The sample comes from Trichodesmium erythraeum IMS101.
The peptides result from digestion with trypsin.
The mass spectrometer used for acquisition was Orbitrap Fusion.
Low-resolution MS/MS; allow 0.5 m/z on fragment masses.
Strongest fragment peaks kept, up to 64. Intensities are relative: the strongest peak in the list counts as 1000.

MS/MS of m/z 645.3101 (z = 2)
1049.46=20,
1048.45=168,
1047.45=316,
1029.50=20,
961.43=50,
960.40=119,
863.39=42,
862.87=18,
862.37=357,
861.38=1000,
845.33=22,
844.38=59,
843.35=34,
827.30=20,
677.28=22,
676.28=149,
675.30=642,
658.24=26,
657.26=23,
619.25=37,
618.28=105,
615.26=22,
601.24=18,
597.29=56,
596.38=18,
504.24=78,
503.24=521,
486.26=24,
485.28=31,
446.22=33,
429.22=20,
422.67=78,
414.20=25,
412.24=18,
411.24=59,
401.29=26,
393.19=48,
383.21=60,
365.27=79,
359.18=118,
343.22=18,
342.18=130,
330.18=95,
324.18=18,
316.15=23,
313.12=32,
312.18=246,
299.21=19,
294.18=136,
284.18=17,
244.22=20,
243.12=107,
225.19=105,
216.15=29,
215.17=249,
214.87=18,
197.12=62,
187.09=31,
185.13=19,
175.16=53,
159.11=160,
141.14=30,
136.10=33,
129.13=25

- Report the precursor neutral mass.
  1288.606 Da, obtained as 2 × (m/z − 1.00728).

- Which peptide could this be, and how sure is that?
  ELSVWGDGSPSR - 0.99

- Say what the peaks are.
  175.16 y1 +R, 359.18 y3 +PS, 446.22 y4 +S, 503.24 y5 +G, 618.28 y6 +D, 675.30 y7 +G, 861.38 y8 +W, 960.40 y9 +V, 1047.45 y10 +S, 243.12 b2 +EL, 330.18 b3 +S, 615.26 b5 +VW, 342.18 y3-17, 485.28 y5-18, 657.26 y7-18, 658.24 y7-17, 843.35 y8-18, 1029.50 y10-18, 225.19 b2-18, 312.18 b3-18, 411.24 b4-18, 597.29 b5-18, 215.17 a2, 401.29 a4, 159.11 imm(W), 504.24 y5 13C, 619.25 y6 13C, 676.28 y7 13C, 862.37 y8 13C, 961.43 y9 13C, 1048.45 y10 13C